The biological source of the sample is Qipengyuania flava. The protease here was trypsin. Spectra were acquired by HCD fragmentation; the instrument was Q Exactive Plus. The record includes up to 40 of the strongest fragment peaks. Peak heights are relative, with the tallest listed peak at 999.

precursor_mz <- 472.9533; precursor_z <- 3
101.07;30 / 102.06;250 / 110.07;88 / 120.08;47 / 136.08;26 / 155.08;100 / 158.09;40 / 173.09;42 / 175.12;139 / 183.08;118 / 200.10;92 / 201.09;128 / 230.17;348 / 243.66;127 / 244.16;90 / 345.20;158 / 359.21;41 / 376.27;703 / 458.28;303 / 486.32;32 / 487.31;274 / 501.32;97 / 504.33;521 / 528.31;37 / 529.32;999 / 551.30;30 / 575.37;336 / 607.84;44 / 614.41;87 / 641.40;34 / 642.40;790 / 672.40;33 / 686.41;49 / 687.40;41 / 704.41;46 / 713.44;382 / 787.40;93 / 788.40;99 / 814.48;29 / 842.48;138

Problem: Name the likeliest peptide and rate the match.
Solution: [+229.1629]-DLALAEAQK[+229.1629] 0.99

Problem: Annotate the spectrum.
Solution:
376.27 y(1)
504.33 y(2)
575.37 y(3)
704.41 y(4)
345.20 b(1)
458.28 b(2)
529.32 b(3)
642.40 b(4)
713.44 b(5)
842.48 b(6)
486.32 y(2)-H2O
487.31 y(2)-NH3
244.16 y(2)-NH3++
686.41 y(4)-H2O
501.32 a(3)
614.41 a(4)
814.48 a(6)
173.09 internal AE-CO
183.08 internal AE-H2O
200.10 internal AQ
201.09 internal AE
101.07 Q immonium
102.06 E immonium
230.17 cleaved tag

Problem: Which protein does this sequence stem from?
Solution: Amidohydrolase (D0Y83_06995, A0A5P6NFD8), residues 223 to 231 (other genes whose proteins hold it: 1).

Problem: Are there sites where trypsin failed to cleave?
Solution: There are none.

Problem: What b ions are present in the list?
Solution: b1, b2, b3, b4, b5 and b6.

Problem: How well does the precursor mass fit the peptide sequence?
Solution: We calculate m/z 472.9536, so the error is -0.6 ppm.